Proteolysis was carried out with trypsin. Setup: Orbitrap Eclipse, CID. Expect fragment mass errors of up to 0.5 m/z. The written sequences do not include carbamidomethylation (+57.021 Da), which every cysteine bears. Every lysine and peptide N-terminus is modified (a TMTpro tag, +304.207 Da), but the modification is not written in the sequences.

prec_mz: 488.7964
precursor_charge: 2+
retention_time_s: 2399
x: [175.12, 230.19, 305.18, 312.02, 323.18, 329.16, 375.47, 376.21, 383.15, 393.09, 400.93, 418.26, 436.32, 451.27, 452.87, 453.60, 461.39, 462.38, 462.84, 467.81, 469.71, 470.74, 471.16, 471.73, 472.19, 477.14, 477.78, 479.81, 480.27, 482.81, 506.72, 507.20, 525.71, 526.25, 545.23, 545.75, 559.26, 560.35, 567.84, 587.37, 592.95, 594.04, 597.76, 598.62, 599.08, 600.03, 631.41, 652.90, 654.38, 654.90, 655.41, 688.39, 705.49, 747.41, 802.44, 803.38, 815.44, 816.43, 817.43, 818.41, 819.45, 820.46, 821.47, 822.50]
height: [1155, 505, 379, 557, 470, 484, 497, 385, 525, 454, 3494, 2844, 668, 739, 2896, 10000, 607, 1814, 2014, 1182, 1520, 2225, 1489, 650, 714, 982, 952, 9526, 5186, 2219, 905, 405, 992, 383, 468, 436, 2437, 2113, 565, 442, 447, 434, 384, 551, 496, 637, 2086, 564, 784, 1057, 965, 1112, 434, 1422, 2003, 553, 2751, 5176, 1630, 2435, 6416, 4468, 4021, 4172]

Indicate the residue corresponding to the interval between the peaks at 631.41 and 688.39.
The observed gap, 56.98, agrees with the residue mass of glycine (G), 57.02.

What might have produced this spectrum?
- LAAAGNR (probable, 95%)

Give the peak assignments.
479.81 → precursor-H2O²⁺
418.26 → b(1)
559.26 → y(6)
560.35 → b(3)
631.41 → b(4)
802.44 → b(6)
471.16 → y(5)-NH3 or b(2)-H2O
175.12 → y(1)
688.39 → b(5)
461.39 → a(2)
803.38 → b(6) iso1
329.16 → y(3)-NH3